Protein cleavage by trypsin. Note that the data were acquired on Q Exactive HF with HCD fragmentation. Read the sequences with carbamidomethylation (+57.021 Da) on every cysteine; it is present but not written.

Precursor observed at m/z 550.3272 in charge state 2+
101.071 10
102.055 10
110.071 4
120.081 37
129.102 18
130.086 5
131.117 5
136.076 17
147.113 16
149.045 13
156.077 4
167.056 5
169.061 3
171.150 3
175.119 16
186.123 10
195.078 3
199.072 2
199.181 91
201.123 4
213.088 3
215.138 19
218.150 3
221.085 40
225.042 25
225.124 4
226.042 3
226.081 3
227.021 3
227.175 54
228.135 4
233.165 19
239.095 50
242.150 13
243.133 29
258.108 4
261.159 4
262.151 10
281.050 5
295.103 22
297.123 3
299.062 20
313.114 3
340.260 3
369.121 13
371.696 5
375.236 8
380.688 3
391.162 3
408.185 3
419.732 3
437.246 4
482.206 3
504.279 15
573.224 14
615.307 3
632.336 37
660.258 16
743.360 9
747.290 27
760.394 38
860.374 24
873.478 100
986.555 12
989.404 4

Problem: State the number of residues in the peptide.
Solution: The peptide has 9 residues.

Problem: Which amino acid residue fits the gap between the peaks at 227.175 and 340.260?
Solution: The separation is 113.085, consistent with leucine or isoleucine (L/I) at residue mass 113.084.

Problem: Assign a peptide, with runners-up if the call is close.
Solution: IILQQEISR [0.99]

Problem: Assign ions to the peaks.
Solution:
101.071: Q immonium
102.055: E immonium
175.119: y1
199.181: a2
201.123: int(IS)
215.138: int(EI-CO)
225.124: int(EI-H2O)
227.175: b2
242.150: int(LQ)
243.133: int(EI)
258.108: int(QE)
262.151: y2
340.260: b3
371.696: y6-H2O²⁺
375.236: y3
437.246: y7²⁺
504.279: y4
615.307: y5-NH3
632.336: y5
760.394: y6
873.478: y7
986.555: y8

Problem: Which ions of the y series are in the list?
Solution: y1, y2, y3, y4, y5, y6, y7 and y8.

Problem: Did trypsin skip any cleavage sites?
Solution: Missed cleavages: none.

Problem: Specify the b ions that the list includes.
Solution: b2 and b3.

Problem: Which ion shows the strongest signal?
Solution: m/z 873.478: y7, the last 7 residues (LQQEISR), charge 1+.